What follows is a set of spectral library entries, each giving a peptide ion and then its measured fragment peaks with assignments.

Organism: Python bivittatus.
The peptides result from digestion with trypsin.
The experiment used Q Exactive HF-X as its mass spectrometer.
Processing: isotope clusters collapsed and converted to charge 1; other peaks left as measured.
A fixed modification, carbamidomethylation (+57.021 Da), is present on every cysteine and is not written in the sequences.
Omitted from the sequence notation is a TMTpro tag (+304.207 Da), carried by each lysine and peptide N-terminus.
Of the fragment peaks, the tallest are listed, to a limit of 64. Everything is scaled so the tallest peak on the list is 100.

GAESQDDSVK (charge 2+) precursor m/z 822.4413
pic 179.170 / 1; pic 230.170 / 8; pic 232.177 / 2; pic 233.180 / 5; pic 305.214 / 5 [intact tag]; pic 362.235 / 4 [b1]; pic 388.288 / 2; pic 405.278 / 1 [a2]; pic 433.273 / 5 [b2]; pic 451.320 / 19 [y1]
pic 534.320 / 2 [a3]; pic 550.388 / 4 [y2]; pic 562.316 / 9 [b3]; pic 637.420 / 17 [y3]; pic 649.348 / 3 [b4]; pic 752.447 / 9 [y4]; pic 777.406 / 4 [b5]; pic 867.474 / 5 [y5]; pic 892.433 / 11 [b6]; pic 995.533 / 2 [y6]
pic 1007.460 / 16 [b7]; pic 1076.481 / 2 [b8-H2O]; pic 1082.564 / 6 [y7]; pic 1094.491 / 8 [b8]; pic 1165.566 / 3 [a9]; pic 1175.551 / 2 [b9-H2O]; pic 1179.531 / 1; pic 1193.559 / 8 [b9]; pic 1211.606 / 2 [y8]; pic 1259.591 / 1
pic 1282.647 / 2 [y9]; pic 1323.598 / 1; pic 1339.665 / 4; pic 1411.700 / 3; pic 1414.711 / 4; pic 1465.719 / 6; pic 1470.735 / 7; pic 1482.734 / 34; pic 1487.750 / 51; pic 1515.745 / 1
pic 1625.858 / 7; pic 1643.871 / 100 [precursor]
Probability: 99%

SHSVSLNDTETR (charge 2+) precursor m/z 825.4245
pic 110.072 / 1 [immonium H]; pic 158.092 / 1 [y1-NH3]; pic 175.119 / 7 [y1]; pic 230.170 / 3; pic 233.180 / 1; pic 259.140 / 2 [y2-NH3]; pic 276.167 / 11 [y2]; pic 305.214 / 2 [intact tag]; pic 364.252 / 1 [a1]; pic 392.246 / 8 [b1]
pic 392.716 / 1; pic 401.723 / 1; pic 462.231 / 1; pic 501.311 / 2 [a2]; pic 506.257 / 18 [y4]; pic 529.306 / 4 [b2]; pic 572.800 / 1 [b8^2]; pic 588.343 / 1 [a3]; pic 614.319 / 1 [b9-H2O^2]; pic 616.339 / 4 [b3]
pic 621.284 / 1 [y5]; pic 697.396 / 1 [b4-H2O]; pic 715.406 / 3 [b4]; pic 735.327 / 1 [y6]; pic 802.437 / 1 [b5]; pic 848.409 / 1 [y7]; pic 915.519 / 1 [b6]; pic 935.442 / 6 [y8]; pic 1029.563 / 1 [b7]; pic 1034.510 / 4 [y9]
pic 1121.542 / 7 [y10]; pic 1144.592 / 7 [b8]; pic 1258.600 / 8 [y11]; pic 1345.640 / 3; pic 1374.683 / 3 [b10]; pic 1417.666 / 2; pic 1420.676 / 3; pic 1445.678 / 1; pic 1450.697 / 1; pic 1471.686 / 7
pic 1474.691 / 3; pic 1476.712 / 3; pic 1488.703 / 44; pic 1493.719 / 54; pic 1521.710 / 2; pic 1605.822 / 1; pic 1619.828 / 1; pic 1631.827 / 10; pic 1649.840 / 100 [precursor]
Probability: 99%